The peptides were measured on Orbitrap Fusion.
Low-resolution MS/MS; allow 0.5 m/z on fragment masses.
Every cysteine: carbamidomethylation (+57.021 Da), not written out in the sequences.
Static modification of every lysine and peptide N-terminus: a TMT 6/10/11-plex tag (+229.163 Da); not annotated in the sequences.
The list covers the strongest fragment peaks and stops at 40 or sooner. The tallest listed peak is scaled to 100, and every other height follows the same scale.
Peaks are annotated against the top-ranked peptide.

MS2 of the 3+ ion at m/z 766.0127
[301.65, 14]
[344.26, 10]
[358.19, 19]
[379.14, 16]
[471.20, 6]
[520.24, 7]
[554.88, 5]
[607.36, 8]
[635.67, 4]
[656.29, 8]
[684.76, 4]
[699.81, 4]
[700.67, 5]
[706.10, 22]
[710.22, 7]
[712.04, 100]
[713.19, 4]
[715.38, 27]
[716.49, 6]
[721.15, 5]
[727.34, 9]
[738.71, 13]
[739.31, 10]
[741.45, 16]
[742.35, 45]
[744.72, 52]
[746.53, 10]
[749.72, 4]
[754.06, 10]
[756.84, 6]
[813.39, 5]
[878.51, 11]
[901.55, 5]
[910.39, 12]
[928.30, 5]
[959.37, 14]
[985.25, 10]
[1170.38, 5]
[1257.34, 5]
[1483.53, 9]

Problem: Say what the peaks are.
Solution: b(3)-H3PO4²⁺ at 301.65 | a(1) or b(4)-H3PO4²⁺ at 358.19 | y(3) at 379.14 | b(6)-H3PO4²⁺ at 471.20 | b(6)²⁺ at 520.24 | b(9)-H3PO4²⁺ at 607.36 | b(10)-H3PO4²⁺ at 635.67 | b(9)²⁺ at 656.29 | b(4)-H3PO4 at 715.38 | b(4)-H3PO4 isotope at 716.49 | y(14)²⁺ at 742.35 | b(4) at 813.39 | b(5) or b(15)-H3PO4²⁺ at 910.39 | y(8) at 928.30 | b(15)²⁺ at 959.37 | y(9) at 985.25 | y(11) at 1170.38 | y(12) at 1257.34 | y(14) at 1483.53

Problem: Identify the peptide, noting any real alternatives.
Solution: RFS(ph)IPESGQGGTEM(ox)DGFR
Assignment confidence: 0.99

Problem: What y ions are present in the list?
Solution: y3, y8, y9, y11, y12 and y14.